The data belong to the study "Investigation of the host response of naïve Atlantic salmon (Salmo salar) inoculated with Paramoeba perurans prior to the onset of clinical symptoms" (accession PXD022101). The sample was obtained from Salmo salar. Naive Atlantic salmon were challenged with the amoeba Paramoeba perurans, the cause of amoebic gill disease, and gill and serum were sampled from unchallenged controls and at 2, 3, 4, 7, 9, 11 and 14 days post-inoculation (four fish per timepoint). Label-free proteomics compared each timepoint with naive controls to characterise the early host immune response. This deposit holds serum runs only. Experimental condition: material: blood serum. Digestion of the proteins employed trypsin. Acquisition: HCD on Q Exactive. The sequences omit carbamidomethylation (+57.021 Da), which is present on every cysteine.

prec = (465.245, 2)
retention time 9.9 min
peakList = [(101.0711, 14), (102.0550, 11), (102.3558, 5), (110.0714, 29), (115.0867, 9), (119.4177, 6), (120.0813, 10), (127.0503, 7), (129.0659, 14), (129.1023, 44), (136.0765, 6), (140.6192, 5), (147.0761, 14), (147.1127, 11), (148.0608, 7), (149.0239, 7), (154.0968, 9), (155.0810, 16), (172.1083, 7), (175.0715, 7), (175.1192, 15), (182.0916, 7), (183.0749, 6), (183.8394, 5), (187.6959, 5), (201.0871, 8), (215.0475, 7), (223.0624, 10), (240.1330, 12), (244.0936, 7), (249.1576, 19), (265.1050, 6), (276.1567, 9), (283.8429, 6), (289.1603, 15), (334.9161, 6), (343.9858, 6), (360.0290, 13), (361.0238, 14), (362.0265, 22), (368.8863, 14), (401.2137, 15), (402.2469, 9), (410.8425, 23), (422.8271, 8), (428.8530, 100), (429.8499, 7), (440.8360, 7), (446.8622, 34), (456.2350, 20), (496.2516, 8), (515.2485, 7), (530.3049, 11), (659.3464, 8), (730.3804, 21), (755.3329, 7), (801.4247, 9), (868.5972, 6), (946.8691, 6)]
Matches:
- QAAEQINR	0.99
Matched intensity: 22%; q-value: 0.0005; Protein's organism: Salmo salar; Observed mass: 928.475 Da
Ions assigned:
  101.0711 a1
  102.0550 immonium E
  172.1083 a2
  175.1192 y1
  182.0916 b2-H2O
  183.0749 b2-NH3
  289.1603 y2
  401.2137 y7^2+
  402.2469 y3
  456.2350 p-H2O^2+
  530.3049 y4
  659.3464 y5
  730.3804 y6
  801.4247 y7